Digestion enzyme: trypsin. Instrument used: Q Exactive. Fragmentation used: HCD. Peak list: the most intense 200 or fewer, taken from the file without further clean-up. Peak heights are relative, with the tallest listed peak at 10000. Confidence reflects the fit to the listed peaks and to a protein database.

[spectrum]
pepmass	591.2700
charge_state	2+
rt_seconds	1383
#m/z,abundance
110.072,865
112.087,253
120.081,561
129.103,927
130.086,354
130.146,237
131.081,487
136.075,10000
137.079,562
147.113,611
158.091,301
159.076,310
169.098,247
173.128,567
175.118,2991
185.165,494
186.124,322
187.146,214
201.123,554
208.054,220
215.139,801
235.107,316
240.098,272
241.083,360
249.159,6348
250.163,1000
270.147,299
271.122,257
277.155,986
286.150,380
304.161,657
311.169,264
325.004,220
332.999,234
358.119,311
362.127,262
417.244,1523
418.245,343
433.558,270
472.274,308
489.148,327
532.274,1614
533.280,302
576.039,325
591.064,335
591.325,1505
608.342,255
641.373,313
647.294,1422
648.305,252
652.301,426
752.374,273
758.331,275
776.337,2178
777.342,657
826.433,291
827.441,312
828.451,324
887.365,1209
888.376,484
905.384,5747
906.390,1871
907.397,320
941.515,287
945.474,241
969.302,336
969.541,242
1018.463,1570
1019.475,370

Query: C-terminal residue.
Arginine, written R.

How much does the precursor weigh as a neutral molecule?
1180.525 Da, calculated as (m/z − 1.00728) × 2.

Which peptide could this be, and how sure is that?
YLEEDDIER (99%)

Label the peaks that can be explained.
immonium R-NH3 = 112.09, immonium Y = 136.08, immonium Y iso1 = 137.08, y1-NH3 = 158.09, y1 = 175.12, a2 = 249.16, a2 iso1 = 250.16, b2 = 277.16, y2-H2O = 286.15, y2 = 304.16, y3 = 417.24, y3 iso1 = 418.25, int. EEDD = 489.15, y4 = 532.27, y4 iso1 = 533.28, y5 = 647.29, y6-H2O = 758.33, y6 = 776.34, y6 iso1 = 777.34, y7-H2O = 887.37, y7-H2O iso1 = 888.38, y7 = 905.38, y7 iso1 = 906.39, y7 iso2 = 907.40, y8 = 1018.46, y8 iso1 = 1019.48

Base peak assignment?
The peak at m/z 136.075 is assigned to immonium Y, which represents the immonium ion of tyrosine.